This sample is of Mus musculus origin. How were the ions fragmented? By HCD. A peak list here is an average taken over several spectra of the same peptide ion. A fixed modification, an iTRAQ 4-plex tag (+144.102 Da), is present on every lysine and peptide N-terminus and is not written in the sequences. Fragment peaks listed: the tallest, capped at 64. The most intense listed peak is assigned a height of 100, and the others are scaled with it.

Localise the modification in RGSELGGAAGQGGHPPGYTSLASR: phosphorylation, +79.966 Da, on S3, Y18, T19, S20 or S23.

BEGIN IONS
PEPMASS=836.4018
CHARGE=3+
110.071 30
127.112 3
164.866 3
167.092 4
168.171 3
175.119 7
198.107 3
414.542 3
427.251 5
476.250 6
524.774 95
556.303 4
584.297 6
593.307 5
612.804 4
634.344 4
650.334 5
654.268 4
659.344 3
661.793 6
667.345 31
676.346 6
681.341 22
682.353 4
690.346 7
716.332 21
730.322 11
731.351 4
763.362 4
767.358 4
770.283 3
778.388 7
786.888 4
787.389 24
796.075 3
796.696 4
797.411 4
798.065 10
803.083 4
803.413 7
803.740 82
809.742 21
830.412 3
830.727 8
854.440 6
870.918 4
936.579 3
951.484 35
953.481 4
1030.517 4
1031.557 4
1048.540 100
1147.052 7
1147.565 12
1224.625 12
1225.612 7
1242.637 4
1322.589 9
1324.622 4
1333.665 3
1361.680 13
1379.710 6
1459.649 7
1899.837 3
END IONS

It sits on S3: RGS[Phospho]ELGGAAGQGGHPPGYTSLASR. With the modification on S3 there is a fit to y10++ at 524.774, y9 at 951.484 and y10 at 1048.540; with it on Y18 there is not. Ion(s) y10++ at 524.774, y9 at 951.484 and y10 at 1048.540: match for S3, no match for T19. The evidence from y10++ at 524.774, y9 at 951.484 and y10 at 1048.540 fits S3 and not S20.

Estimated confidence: almost certain
Interpreted peaks: 1048.540: y10, 524.774: y10++, 803.740: p-H3PO4+++, 951.484: y9, 110.071: immonium H, 681.341: b14-H3PO4++, 1361.680: b14-H3PO4, 1224.625: b13-H3PO4, 730.322: b14++, 1322.589: b13, 830.727: p-NH3+++, 175.119: y1, 1459.649: b14, 778.388: y16++, 1225.612: y12-NH3, 476.250: y9++, 584.297: b12-H3PO4++, 661.793: b13++, 854.440: y8, 427.251: b3-H3PO4, 593.307: y11++, 650.334: y13++, 767.358: b5, 612.804: b13-H3PO4++, 654.268: b4, 634.344: y6, 556.303: b4-H3PO4, 797.411: y7, 870.918: y19++, 1030.517: y10-H2O, 1242.637: y12, 167.092: y3++, 830.412: p-H2O+++